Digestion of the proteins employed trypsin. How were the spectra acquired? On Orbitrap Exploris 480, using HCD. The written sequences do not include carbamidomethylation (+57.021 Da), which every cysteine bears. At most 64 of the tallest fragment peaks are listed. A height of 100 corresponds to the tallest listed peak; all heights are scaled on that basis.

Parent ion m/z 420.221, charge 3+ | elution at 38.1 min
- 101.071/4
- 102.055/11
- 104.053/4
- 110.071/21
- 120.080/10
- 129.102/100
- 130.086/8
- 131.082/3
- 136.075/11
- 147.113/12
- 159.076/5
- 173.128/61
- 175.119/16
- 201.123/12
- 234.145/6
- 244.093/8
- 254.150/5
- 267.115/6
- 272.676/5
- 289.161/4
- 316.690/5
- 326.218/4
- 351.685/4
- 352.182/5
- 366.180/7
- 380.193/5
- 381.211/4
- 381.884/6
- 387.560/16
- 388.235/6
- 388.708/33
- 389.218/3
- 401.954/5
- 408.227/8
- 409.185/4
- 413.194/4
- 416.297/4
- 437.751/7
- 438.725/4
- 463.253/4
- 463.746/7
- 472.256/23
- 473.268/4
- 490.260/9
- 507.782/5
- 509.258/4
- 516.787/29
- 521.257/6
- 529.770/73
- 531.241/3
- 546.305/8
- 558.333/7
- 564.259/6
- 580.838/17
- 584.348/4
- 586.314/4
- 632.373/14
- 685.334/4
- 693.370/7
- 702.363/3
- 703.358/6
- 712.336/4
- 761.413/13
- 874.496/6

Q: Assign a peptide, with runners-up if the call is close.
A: SLDQINEAGRR (near certain, 99%)

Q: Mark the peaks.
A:
| m/z | ion |
|---|---|
| 101.071 | Q immonium |
| 102.055 | E immonium |
| 173.128 | a2 |
| 175.119 | y1 |
| 201.123 | b2 |
| 351.685 | y6^2+ |
| 408.227 | y7^2+ |
| 463.253 | y8-18^2+ |
| 463.746 | y8-17^2+ |
| 472.256 | y8^2+ |
| 521.257 | y9-17^2+ |
| 529.770 | y9^2+ |
| 586.314 | y10^2+ |
| 685.334 | y6-17 |
| 702.363 | y6 |
Apparently also in the isolation window: VKGTLESELKR (3+, m/z 420.58): y3 416.297, y5 632.373, y6 761.413, y7 874.496